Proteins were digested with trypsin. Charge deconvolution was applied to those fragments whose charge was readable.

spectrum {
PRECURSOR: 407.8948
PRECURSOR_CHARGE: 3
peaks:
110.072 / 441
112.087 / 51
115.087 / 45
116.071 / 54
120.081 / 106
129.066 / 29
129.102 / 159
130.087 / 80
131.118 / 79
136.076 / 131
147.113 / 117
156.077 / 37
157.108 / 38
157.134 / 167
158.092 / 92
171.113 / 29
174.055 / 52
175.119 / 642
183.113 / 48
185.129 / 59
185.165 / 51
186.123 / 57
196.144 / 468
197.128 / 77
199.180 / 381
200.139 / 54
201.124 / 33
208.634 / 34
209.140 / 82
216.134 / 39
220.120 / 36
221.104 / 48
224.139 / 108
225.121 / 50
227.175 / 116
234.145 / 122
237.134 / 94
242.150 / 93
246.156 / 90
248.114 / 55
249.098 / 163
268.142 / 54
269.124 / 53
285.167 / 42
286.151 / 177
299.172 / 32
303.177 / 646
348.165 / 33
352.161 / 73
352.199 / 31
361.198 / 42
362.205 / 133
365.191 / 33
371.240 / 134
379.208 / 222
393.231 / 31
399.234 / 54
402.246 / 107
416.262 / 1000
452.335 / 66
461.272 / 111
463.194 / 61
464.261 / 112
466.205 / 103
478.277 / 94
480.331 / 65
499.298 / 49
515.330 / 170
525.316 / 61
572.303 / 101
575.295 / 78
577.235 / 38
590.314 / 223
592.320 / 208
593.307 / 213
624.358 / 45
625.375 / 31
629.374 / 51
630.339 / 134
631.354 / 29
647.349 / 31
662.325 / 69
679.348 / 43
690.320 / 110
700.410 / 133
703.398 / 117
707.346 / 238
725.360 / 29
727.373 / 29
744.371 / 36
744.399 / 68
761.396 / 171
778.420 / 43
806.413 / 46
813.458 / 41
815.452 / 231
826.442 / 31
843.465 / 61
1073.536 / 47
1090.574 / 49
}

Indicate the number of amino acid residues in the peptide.
Peptide length = 10 residues.

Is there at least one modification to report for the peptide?
No, there is none to report.

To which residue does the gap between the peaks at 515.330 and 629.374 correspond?
A residue mass of 114.043, that of asparagine (N), matches the observed gap of 114.044.

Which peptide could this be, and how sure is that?
LQHVDNVLQR, probability 99%

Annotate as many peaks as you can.
immonium H = 110.072 | immonium R-NH3 = 112.087 | y1-H2O = 157.108 | y1-NH3 = 158.092 | y1 = 175.119 | y3^2 = 208.634 | HV-CO internal = 209.140 | b2-H2O = 224.139 | b2-NH3 = 225.121 | HV internal = 237.134 | b2 = 242.150 | y2-H2O = 285.167 | y2-NH3 = 286.151 | y2 = 303.177 | HVD internal = 352.161 | b3-H2O = 361.198 | QHV internal = 365.191 | b3 = 379.208 | y3-NH3 = 399.234 | y3 = 416.262 | HVDN internal = 466.205 | b4 = 478.277 | y4 = 515.330 | b5-H2O = 575.295 | b5 = 593.307 | y5 = 629.374 | a6 = 679.348 | b6-NH3 = 690.320 | b6 = 707.346 | y6-NH3 = 727.373 | y6 = 744.399 | a7 = 778.420 | b7 = 806.413 | y7-NH3 = 826.442 | y7 = 843.465 | y9-H2O = 1090.574

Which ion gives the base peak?
It is y3 at m/z 416.262: the last 3 residues (LQR), charge 1+.

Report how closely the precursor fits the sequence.
0.0 ppm, based on a calculated m/z of 407.8948.